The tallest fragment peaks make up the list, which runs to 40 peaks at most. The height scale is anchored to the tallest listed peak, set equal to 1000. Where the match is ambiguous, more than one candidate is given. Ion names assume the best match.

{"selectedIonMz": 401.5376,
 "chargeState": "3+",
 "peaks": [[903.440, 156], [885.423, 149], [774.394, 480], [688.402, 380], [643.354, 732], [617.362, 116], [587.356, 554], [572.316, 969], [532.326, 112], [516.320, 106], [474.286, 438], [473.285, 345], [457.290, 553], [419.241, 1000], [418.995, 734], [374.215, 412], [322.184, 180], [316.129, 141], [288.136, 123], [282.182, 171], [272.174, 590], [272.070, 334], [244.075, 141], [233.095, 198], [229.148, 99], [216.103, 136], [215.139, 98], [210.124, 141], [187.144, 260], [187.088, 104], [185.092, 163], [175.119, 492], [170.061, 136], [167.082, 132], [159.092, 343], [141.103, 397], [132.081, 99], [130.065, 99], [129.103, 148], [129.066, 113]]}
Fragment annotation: y1+ +R 175.119, y2+ +P 272.174, y4+ +GK 457.290, y4++ 229.148, y5+ +N[+0.9840] 572.316, y6+ +A 643.354, y6++ 322.184, y7+ +M 774.394, y8+ +E 903.440, y8-H2O+ 885.423, W immonium 159.092
Ranked matches:
1) LWEMAN[+0.9840]GKPR	very strong
Modifications: deamidation on N6
Formula: C53H83N15O15S
Theoretical neutral mass: 1201.5914 Da
Mass error: -0.3 ppm
From protein: Splicing factor, arginine/serine-rich 15 isoform X1 (LOC113505932, A0A7E5WVQ1)
Taxon: Trichoplusia ni
Order not fixed by the main ion series: L1-W2, G7-K8

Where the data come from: Species listed for the study: Spodoptera frugiperda and Trichoplusia ni. Recorded for this sample: strain: High Five; material: cells; extract: tryptic peptides, high pH reversed-phase prefractionated; method: MaxQuant Andromeda peak list, HCD FTMS. The enzyme used for digestion was trypsin. These are deconvoluted peaks, so an ion of higher charge, the precursor included, can appear at its 1+ m/z.